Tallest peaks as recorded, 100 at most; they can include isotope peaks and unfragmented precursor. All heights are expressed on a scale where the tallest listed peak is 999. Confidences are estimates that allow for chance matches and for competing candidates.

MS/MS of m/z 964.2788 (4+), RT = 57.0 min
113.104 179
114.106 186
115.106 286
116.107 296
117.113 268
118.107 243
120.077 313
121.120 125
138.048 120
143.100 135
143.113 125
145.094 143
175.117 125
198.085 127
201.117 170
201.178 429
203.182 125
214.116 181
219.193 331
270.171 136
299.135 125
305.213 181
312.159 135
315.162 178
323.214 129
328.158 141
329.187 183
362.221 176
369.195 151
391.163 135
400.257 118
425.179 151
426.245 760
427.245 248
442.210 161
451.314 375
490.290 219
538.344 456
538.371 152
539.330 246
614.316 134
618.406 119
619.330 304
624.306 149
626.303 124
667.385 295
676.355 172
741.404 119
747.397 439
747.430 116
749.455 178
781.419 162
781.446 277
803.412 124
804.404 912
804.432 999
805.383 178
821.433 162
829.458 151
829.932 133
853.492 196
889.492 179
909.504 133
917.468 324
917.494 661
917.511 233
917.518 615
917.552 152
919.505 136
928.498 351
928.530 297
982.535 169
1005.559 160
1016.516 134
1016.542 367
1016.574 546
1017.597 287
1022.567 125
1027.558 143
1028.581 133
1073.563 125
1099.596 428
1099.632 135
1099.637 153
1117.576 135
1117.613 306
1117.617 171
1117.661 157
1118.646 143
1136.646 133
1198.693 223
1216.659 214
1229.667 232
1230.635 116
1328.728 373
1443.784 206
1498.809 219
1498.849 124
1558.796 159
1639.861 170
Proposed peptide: (+304.21)-GQEGAGIVTVNNNVLQSITGVGLVSDVFNESK(+304.21) (99%)
PTMs: an iTRAQ 8-plex tag on the N-terminus and an iTRAQ 8-plex tag on K32 | Formula: C153[13C]14H277N45[15N]2O56 | Explained intensity: 40% | Backbone bonds with an ion: 17 of 31 | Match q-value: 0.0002 | Order not fixed by the main ion series: G1-Q2, V14-V21, G22-D26
Labelled peaks: 113.104 reporter ion, 114.106 reporter ion, 115.106 reporter ion, 116.107 reporter ion, 117.113 reporter ion, 118.107 reporter ion, 121.120 reporter ion, 214.116 internal GVG, 305.213 tag ion, 315.162 internal TVN, 328.158 internal VNN, 451.314 y1, 490.290 b2, 538.344 y2, 619.330 b3, 667.385 y3, 676.355 b4, 741.404 y11-NH3²⁺, 747.397 b5, 781.446 y4, 804.404 b6, 917.494 b7, 928.498 y5, 1016.574 b8, 1027.558 y6, 1099.596 b9-H2O, 1117.617 b9, 1198.693 b10-H2O, 1216.659 b10, 1498.809 y11, 1558.796 b13, 1639.861 b14-H2O

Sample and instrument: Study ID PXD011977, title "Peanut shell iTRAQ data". The sample material stems from Arachis hypogaea. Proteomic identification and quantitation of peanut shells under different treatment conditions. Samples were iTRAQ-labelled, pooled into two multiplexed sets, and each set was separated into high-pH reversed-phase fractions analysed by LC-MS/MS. Sample details: run type: fraction series; material: shell; extract: high-pH reversed-phase peptide fraction; itraq channels: mixed treatment conditions. Proteolytic enzyme: trypsin. The data come from TripleTOF 5600.